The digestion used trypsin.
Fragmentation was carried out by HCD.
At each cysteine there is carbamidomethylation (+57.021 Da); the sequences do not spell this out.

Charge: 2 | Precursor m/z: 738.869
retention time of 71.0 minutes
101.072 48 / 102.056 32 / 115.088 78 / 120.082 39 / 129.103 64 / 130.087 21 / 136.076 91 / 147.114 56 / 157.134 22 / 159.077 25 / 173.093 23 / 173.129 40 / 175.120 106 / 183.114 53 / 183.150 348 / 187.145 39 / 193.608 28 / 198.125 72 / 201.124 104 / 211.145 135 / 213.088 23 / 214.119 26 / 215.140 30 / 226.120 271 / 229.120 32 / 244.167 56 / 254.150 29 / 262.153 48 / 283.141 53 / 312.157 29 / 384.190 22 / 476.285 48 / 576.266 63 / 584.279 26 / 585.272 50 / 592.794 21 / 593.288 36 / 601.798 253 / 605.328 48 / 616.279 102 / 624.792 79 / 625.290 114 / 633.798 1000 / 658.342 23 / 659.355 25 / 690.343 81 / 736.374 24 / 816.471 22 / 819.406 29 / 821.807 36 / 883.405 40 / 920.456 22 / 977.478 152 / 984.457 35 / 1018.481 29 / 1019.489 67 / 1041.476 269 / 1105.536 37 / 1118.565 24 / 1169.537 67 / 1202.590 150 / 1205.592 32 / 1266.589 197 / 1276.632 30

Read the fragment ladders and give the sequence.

A precursor at m/z 738.869 with charge 2+ means a neutral mass of 1475.723 Da.

y-ion series, C-terminus onward, starting at 19.018 (water plus a proton):
y1 175.120: +156.102 = R
y2 262.153: +87.033 = S
y4 476.285: +214.132 = perhaps L/I + T (order unknown)
y5 605.328: +129.043 = E
y6 736.374: +131.046 = M
y7 883.405: +147.031 = M(+15.99)
y8 984.457: +101.052 = T
y9 1041.476: +57.019 = G
y10 1169.537: +128.061 = Q
y11 1266.589: +97.052 = P
Going from the last y ion to the whole peptide (MH+): 210.14 = perhaps L/I + P (order unknown)

So far the sequence reads [210.14]PQGTM[Oxidation]ME[214.132]SR, with masses in place of the unread parts.

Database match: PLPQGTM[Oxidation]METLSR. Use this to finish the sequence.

210.14 = PL (calculated 210.137)
214.132 = TL (calculated 214.132)
The peptide's calculated mass is 1475.711 Da.

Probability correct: 0.95
Assignments:
imm(Q): 101.072
imm(E): 102.056
internal GT: 159.077
internal LS-CO: 173.129
y1: 175.120
internal LS-H2O: 183.114
a2: 183.150
internal TL-CO: 187.145
internal PQ-CO: 198.125
internal LS: 201.124
b2: 211.145
internal TL: 215.140
internal PQ: 226.120
y2: 262.153
internal PQG: 283.141
internal PQGT: 384.190
y4: 476.285
y10-H2O^2: 576.266
y10^2: 585.272
y11-CH4SO^2: 601.798
y5: 605.328
y11-H2O^2: 624.792
y11-NH3^2: 625.290
y11^2: 633.798
y12-CH4SO^2: 658.342
y12^2: 690.343
y6: 736.374
y7-CH4SO: 819.406
y7: 883.405
y8-CH4SO: 920.456
y9-CH4SO: 977.478
y8: 984.457
y9: 1041.476
y10-CH4SO: 1105.536
y10: 1169.537
y11-CH4SO: 1202.590
y11: 1266.589